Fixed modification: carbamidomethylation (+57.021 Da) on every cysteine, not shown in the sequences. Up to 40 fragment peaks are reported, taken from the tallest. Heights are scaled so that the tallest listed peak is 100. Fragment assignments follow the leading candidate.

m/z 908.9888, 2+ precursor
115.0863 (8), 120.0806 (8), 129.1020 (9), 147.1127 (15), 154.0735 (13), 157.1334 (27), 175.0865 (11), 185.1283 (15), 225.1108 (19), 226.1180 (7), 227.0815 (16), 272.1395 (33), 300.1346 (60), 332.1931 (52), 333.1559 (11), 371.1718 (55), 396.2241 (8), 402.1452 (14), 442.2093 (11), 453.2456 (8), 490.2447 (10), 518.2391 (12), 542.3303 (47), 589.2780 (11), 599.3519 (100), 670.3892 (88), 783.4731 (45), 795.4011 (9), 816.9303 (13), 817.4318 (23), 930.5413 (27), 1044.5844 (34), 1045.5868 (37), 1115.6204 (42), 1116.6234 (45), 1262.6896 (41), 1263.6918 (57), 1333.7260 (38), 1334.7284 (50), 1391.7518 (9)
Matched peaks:
120.0806	immonium F
129.1020	y1-H2O
147.1127	y1
157.1334	a2
185.1283	b2
226.1180	internal AGP
272.1395	internal PW[+15.9949]-CO
300.1346	internal PW[+15.9949]
332.1931	y3
333.1559	internal FAN
371.1718	internal PW[+15.9949]A
396.2241	internal PIGQ
518.2391	internal PW[+15.9949]AF
542.3303	y5
589.2780	internal PW[+15.9949]AFA
599.3519	y6
670.3892	y7
783.4731	y8
816.9303	y15 2+
817.4318	y15 2+ 13C
930.5413	y9
1044.5844	y10
1045.5868	y10 13C
1115.6204	y11
1116.6234	y11 13C
1262.6896	y12
1263.6918	y12 13C
1333.7260	y13
1334.7284	y13 13C
Suggested sequence: ALPW[+15.9949]AFANFIAGPIGQK
Confidence in the match: 70%
Could also be: none in contention
Measured neutral mass: 1815.963 Da

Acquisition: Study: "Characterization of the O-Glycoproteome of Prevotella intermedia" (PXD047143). The biological source of the sample is Prevotella intermedia ATCC 25611 = DSM 20706. The sample: strain: ATCC 25611. The proteins had been digested by trypsin. Instrument used: Orbitrap Fusion Lumos.